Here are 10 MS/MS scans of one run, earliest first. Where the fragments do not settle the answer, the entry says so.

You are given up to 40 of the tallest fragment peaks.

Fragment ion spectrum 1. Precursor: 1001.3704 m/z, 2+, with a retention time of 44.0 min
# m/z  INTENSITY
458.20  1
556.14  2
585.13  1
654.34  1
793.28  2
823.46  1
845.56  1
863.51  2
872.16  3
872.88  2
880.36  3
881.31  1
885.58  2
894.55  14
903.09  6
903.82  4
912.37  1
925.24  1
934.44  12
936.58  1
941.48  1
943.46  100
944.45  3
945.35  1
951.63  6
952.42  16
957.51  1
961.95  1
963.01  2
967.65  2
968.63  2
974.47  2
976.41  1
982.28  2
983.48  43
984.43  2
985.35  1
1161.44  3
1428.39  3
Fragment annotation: 1161.44 -> y10; 872.16 -> y16++; 458.20 -> y4-H3PO4; 1428.39 -> b14-H2O; 952.42 -> precursor-H3PO4++
Assignment: EEGTGES(+79.97)AGGS(+79.97)PARS(+79.97)LTR - 0.55; EEGT(+79.97)GESAGGS(+79.97)PARS(+79.97)LTR - 0.10; EEGTGES(+79.97)AGGS(+79.97)PARSLT(+79.97)R - 0.10

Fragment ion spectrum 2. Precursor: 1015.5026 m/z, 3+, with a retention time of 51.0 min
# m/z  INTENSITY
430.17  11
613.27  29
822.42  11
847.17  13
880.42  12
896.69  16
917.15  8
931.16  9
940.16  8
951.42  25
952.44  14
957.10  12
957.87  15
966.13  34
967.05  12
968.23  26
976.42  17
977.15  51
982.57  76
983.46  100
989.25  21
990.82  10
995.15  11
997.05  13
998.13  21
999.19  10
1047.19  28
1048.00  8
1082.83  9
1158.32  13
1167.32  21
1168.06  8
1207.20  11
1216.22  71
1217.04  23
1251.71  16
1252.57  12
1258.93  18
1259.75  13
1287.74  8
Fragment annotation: 430.17 -> y4; 1047.19 -> y21++; 1216.22 -> y25++; 1251.71 -> y26++ +A; 613.27 -> b7; 880.42 -> b10 +PAV; 951.42 -> b11 +A; 847.17 -> b19++; 896.69 -> b20++ +V; 940.16 -> b21++ +S; 1207.20 -> y25-H2O++; 931.16 -> b21-H2O++; 1258.93 -> b28-H3PO4++; 998.13 -> y21-H3PO4++ or y20++; 1082.83 -> y22++ or y23-H3PO4++; 1167.32 -> y25-H3PO4++ or y24++; 982.57 -> precursor-H3PO4+++; 952.44 -> b11 M+1
Assignment: KAEAAAAPAVAPGPAQPGHVSPTPATTS(+79.97)PGEK via the M+1 peak - 0.50; KAEAAAAPAVAPGPAQPGHVSPT(+79.97)PATTSPGEK via the M+1 peak - 0.15; KAEAAAAPAVAPGPAQPGHVS(+79.97)PTPATTSPGEK via the M+1 peak - 0.10; KAEAAAAPAVAPGPAQPGHVSPTPAT(+79.97)TSPGEK via the M+1 peak - 0.05
Source protein: Numb-like protein (Numbl, O08919) | Protein positions: 243-274

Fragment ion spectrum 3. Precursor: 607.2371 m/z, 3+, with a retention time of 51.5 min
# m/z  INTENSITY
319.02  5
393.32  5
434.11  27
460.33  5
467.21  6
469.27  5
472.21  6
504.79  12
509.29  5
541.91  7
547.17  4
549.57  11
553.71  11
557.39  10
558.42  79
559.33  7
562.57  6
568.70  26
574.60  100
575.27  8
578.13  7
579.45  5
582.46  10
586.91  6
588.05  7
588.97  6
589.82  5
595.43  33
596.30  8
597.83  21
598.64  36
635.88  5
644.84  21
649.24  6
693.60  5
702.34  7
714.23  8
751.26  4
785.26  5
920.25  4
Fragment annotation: 434.11 -> y4; 547.17 -> y5 +I; 714.23 -> y6 +S(+79.97); 785.26 -> y7 +A; 393.32 -> y7++; 472.21 -> y9++ +SA; 579.45 -> y11++ +LT; 553.71 -> b10++; 751.26 -> b13++ +S(+79.97)ID; 649.24 -> y13-H3PO4++; 469.27 -> b9-H3PO4++; 504.79 -> b10-H3PO4++; 644.84 -> b12-H3PO4++; 702.34 -> b13-H3PO4++; 574.60 -> precursor-H3PO4+++
Assignment: S(+79.97)RTAS(+79.97)LTSAAS(+79.97)IDGSR - 0.20; S(+79.97)RTASLTS(+79.97)AAS(+79.97)IDGSR - 0.20; S(+79.97)RTASLT(+79.97)SAAS(+79.97)IDGSR - 0.15; SRT(+79.97)AS(+79.97)LTSAAS(+79.97)IDGSR - 0.10

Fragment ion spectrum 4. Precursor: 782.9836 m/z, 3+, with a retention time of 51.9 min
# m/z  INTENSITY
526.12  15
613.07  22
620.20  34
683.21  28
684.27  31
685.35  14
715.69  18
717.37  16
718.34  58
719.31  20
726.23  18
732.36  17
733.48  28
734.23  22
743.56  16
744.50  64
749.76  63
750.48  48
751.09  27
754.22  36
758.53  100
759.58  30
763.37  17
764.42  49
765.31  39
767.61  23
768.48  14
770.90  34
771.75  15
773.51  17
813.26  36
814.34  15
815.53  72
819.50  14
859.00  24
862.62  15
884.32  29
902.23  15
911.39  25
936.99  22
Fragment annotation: 526.12 -> y4; 613.07 -> y5 +S; 726.23 -> y6 +L; 813.26 -> y7 +S; 884.32 -> y8 +A; 815.53 -> y15++; 718.34 -> b5; 732.36 -> b12++; 911.39 -> b16++; 620.20 -> b5-H3PO4; 862.62 -> b16-H3PO4++; 683.21 -> b12-H3PO4++ or b11++; 750.48 -> precursor-H3PO4+++; 719.31 -> b5 M+1; 814.34 -> y7 M+1
Assignment: RQS(+79.97)S(+79.97)VTSQSQDVASLSS(+79.97)PSR - 0.10; RQS(+79.97)SVTSQS(+79.97)QDVASLSS(+79.97)PSR - 0.05; RQSSVTS(+79.97)QS(+79.97)QDVASLSS(+79.97)PSR - 0.05; RQSS(+79.97)VTSQS(+79.97)QDVASLSS(+79.97)PSR - 0.05

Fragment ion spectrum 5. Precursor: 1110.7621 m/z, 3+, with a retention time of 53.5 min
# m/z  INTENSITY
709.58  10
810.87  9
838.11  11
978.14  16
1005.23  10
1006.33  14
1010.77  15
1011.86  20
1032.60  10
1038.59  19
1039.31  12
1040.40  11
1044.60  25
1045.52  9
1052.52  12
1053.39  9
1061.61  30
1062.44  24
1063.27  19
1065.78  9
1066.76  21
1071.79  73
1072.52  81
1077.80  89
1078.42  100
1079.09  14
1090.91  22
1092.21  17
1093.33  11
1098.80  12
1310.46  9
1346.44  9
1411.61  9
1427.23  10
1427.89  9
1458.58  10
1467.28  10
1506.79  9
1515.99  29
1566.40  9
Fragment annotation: 1515.99 -> y27++; 1427.23 -> b26++; 1052.52 -> y19-H3PO4++; 1467.28 -> y27-H3PO4++ or y26++; 1566.40 -> y29-H3PO4++ or y28++; 1078.42 -> precursor-H3PO4+++
Assignment: TPTPLMANDSTET(+79.97)SEAGEEEEDHEGDSEN(+0.98)K - 0.20; T(+79.97)PTPLMANDSTETSEAGEEEEDHEGDSENK via the M+1 peak - 0.10; TPT(+79.97)PLMANDSTETSEAGEEEEDHEGDSENK via the M+1 peak - 0.05; TPTPLMANDSTETS(+79.97)EAGEEEEDHEGDSENK via the M+1 peak - 0.05

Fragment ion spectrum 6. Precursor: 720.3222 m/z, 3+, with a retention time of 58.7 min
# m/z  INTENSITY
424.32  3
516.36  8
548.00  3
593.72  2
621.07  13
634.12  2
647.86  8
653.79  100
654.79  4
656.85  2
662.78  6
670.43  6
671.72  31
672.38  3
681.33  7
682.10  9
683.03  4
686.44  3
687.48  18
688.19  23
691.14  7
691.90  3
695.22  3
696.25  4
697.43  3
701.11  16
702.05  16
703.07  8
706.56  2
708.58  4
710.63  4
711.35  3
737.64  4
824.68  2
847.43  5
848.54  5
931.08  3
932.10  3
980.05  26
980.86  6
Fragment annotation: no ion series assigned
Assignment: not identified

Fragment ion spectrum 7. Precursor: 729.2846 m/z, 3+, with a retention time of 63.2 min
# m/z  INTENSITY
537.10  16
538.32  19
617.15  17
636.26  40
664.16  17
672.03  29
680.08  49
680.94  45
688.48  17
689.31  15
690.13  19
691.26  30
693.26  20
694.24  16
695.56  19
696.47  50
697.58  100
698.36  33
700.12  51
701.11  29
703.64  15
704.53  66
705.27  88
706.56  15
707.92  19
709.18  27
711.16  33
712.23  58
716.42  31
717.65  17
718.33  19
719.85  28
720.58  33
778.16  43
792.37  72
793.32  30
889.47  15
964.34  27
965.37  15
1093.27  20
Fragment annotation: 778.16 -> y7; 964.34 -> y9 +GE; 537.10 -> b4; 636.26 -> b5 +V; 693.26 -> b6 +G; 792.37 -> b7 +V; 705.27 -> b13++; 538.32 -> b10-H2O++ or y10-H2O++; 793.32 -> b7 M+1; 965.37 -> y9 M+1
Assignment: DYEEVGVDSVEGEGEEEGEE - 0.70

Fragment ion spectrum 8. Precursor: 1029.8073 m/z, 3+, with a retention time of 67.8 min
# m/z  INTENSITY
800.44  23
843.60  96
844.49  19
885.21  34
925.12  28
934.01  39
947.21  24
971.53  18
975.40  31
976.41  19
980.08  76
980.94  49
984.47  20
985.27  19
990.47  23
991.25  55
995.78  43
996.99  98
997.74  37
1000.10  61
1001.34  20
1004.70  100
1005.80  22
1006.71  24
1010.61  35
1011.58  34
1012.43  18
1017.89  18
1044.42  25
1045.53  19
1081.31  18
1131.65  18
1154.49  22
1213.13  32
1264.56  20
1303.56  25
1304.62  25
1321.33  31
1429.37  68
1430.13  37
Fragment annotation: 800.44 -> y8; 1044.42 -> y10 +PF; 843.60 -> y16++; 934.01 -> y17++ +T(+79.97); 990.47 -> y18++ +L; 1213.13 -> y22++; 1321.33 -> y24++ +SE; 1429.37 -> y26++ +SE; 995.78 -> y27+++ +Q; 1154.49 -> y11-H2O; 1303.56 -> b12-H3PO4; 947.21 -> y9 or y26-H2O+++; 996.99 -> precursor-H3PO4+++; 1045.53 -> y10 M+1; 1304.62 -> b12-H3PO4 M+1
Assignment: TQSESETQESLT(+79.97)PSEVTKPFPPSDASVK via the M+1 peak - 0.75; TQSESETQESLTPS(+79.97)EVTKPFPPSDASVK via the M+1 peak - 0.05

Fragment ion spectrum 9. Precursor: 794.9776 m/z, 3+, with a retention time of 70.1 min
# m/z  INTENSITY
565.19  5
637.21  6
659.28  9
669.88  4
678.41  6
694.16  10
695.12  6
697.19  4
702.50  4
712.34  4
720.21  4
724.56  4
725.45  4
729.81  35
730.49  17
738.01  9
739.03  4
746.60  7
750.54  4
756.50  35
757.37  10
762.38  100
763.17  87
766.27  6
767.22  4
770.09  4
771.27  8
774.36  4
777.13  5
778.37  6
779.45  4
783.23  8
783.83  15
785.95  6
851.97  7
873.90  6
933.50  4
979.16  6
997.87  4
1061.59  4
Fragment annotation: 565.19 -> y5; 678.41 -> y6 +L; 783.23 -> y13++; 873.90 -> y14++ +T(+79.97); 637.21 -> b6; 720.21 -> b7-H3PO4; 762.38 -> precursor-H3PO4+++
Assignment: HEGLAET(+79.97)PETS(+79.97)PES(+79.97)LSFSPK - 0.10; HEGLAET(+79.97)PETSPESLS(+79.97)FS(+79.97)PK - 0.05; HEGLAET(+79.97)PETS(+79.97)PESLSFS(+79.97)PK - 0.05; HEGLAETPETS(+79.97)PESLS(+79.97)FS(+79.97)PK - 0.05

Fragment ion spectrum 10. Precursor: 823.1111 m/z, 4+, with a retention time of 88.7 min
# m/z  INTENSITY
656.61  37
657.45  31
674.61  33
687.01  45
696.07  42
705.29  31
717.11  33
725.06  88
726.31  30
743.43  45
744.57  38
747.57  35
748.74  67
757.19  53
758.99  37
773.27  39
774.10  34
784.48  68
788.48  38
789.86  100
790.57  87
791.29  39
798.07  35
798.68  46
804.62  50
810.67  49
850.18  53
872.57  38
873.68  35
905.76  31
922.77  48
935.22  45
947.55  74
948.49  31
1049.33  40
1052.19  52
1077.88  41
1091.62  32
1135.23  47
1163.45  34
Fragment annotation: 743.43 -> y7; 725.06 -> b8; 935.22 -> b10 +PL; 1135.23 -> b12 +AE; 798.68 -> precursor-H3PO4++++
Assignment: SAPPAGDEPLAETES(+79.97)ES(+79.97)EAELAGFSPVVDVK via the M+1 peak - 0.15; SAPPAGDEPLAET(+79.97)ESES(+79.97)EAELAGFSPVVDVK via the M+1 peak - 0.10; SAPPAGDEPLAET(+79.97)ES(+79.97)ESEAELAGFSPVVDVK via the M+1 peak - 0.10; S(+79.97)APPAGDEPLAETES(+79.97)ESEAELAGFSPVVDVK via the M+1 peak - 0.05

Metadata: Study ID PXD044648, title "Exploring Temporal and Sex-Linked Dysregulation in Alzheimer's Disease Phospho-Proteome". The origin of the sample is Mus musculus. Enzyme used for proteolysis: trypsin. Instrument and fragmentation method: LTQ Orbitrap Elite, CID. Fragment masses are of low resolution, good to about 0.5 m/z.